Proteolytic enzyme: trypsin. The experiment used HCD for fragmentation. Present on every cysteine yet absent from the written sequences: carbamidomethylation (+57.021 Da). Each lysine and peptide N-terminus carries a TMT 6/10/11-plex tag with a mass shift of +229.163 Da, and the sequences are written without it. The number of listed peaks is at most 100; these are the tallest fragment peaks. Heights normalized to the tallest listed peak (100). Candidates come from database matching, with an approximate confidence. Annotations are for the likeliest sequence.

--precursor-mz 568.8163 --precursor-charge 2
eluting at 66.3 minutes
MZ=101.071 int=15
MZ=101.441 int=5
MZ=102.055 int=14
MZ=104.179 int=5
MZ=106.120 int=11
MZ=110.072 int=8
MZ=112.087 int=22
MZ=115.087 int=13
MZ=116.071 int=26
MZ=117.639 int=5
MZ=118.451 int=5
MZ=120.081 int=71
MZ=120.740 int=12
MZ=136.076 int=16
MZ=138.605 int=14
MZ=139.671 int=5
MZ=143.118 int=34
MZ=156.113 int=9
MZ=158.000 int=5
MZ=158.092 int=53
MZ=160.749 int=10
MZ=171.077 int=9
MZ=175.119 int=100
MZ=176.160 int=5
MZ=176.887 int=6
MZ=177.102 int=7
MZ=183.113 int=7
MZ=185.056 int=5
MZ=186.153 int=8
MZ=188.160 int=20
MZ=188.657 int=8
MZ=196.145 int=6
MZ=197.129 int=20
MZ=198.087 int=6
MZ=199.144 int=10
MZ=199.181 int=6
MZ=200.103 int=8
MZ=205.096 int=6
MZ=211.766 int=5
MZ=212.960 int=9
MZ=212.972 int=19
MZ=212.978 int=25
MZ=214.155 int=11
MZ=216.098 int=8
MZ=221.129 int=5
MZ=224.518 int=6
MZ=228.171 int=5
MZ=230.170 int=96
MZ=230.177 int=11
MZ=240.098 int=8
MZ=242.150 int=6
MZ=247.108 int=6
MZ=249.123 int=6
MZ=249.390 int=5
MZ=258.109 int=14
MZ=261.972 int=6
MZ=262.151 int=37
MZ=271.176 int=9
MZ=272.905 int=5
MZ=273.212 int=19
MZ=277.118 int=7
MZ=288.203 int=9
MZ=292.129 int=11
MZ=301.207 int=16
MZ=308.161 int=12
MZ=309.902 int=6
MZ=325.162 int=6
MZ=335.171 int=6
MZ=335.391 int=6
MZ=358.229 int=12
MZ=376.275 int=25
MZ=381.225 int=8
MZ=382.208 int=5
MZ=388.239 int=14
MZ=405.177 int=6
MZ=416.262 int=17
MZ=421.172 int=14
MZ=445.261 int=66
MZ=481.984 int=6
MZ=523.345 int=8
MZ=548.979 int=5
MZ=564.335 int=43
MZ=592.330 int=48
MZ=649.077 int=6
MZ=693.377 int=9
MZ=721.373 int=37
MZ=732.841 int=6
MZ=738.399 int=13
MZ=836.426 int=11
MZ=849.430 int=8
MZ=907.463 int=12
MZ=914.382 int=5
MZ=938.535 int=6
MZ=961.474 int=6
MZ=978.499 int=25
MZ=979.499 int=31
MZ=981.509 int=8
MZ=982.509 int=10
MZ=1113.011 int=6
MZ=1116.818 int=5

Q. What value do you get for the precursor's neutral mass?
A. It comes to 1135.618 Da, via (m/z − 1.00728) × 2.

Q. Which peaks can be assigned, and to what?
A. 175.119 = y1 +R; 288.203 = y2 +L; 416.262 = y3 +Q; 836.426 = y7; 301.207 = b1 +A; 388.239 = b2 +S; 445.261 = b3 +G; 592.330 = b4 +F; 721.373 = b5 +E; 849.430 = b6 +Q; 158.092 = y1-NH3; 271.176 = y2-NH3; 273.212 = a1; 564.335 = a4; 693.377 = a5; 292.129 = SGF internal; 405.177 = FEQ internal; 421.172 = SGFE internal; 101.071 = immonium Q; 102.055 = immonium E; 112.087 = immonium R-NH3; 120.081 = immonium F; 230.170 = tag ion

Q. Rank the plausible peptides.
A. ASGFEQLR, 0.99

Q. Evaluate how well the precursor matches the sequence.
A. Calculated m/z 568.8167 implies an error of -0.7 ppm.

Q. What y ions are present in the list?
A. y1, y2, y3 and y7.

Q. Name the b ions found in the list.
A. b1, b2, b3, b4, b5 and b6.

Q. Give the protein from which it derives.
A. GM14169p (Mad1, Q95S25), residues 228 to 235.